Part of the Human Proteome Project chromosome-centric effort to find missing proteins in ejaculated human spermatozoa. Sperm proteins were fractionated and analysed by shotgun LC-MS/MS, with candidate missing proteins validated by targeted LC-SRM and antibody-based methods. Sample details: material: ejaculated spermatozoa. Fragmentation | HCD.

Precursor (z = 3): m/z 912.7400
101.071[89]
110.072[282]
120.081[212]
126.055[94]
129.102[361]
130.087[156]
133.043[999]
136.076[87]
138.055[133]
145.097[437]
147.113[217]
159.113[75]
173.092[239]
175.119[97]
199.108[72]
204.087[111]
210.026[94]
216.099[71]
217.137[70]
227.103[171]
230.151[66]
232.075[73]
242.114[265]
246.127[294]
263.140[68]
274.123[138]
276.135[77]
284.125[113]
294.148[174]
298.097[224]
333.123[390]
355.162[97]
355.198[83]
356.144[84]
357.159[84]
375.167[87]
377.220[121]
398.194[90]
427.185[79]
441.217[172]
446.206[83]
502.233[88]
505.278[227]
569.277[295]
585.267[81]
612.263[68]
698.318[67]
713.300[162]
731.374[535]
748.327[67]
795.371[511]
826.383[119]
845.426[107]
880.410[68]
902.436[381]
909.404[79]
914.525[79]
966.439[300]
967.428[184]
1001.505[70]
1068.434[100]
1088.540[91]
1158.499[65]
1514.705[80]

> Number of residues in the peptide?
Length: 25 residues.

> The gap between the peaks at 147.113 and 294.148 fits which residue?
Here the gap is 147.035, a match for methionine (M) with oxidation with its residue mass of 147.035.

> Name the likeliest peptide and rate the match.
TAC(+57.02)LTNSIHC(+57.02)PEEASVGNPEGAFM(+15.99)K (99%)

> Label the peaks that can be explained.
| m/z | ion |
|---|---|
| 147.113 | y1 |
| 294.148 | y2 |
| 441.217 | y3 |
| 569.277 | y5 |
| 698.318 | y6 |
| 795.371 | y7 |
| 398.194 | y7^2 |
| 909.404 | y8 |
| 966.439 | y9 |
| 173.092 | b2 |
| 333.123 | b3 |
| 446.206 | b4 |
| 748.327 | b7 |
| 1158.499 | b10 |
| 129.102 | y1-H2O |
| 130.087 | y1-NH3 |
| 230.151 | y2-CH4SO |
| 276.135 | y2-H2O |
| 377.220 | y3-CH4SO |
| 505.278 | y5-CH4SO |
| 731.374 | y7-CH4SO |
| 902.436 | y9-CH4SO |
| 1001.505 | y10-CH4SO |
| 1088.540 | y11-CH4SO |
| 1514.705 | y15-CH4SO |
| 145.097 | a2 |
| 284.125 | PEG internal |
| 355.162 | PEGA internal |
| 356.144 | PEE internal |
| 357.159 | C(+57.02)LT-H2O internal |
| 375.167 | C(+57.02)LT internal |
| 427.185 | PEEA internal |
| 502.233 | PEGAF internal |
| 110.072 | H immonium |
| 120.081 | F immonium |
| 133.043 | C(cam) immonium |

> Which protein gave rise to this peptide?
Leucine-rich repeat-containing protein 37B (LRRC37B, Q96QE4), residues 738 to 762.

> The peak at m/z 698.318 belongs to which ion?
m/z 698.318, ion y6, the last 6 residues (EGAFMK), charge 1+.

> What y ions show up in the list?
y1, y2, y3, y5, y6, y7, y8 and y9.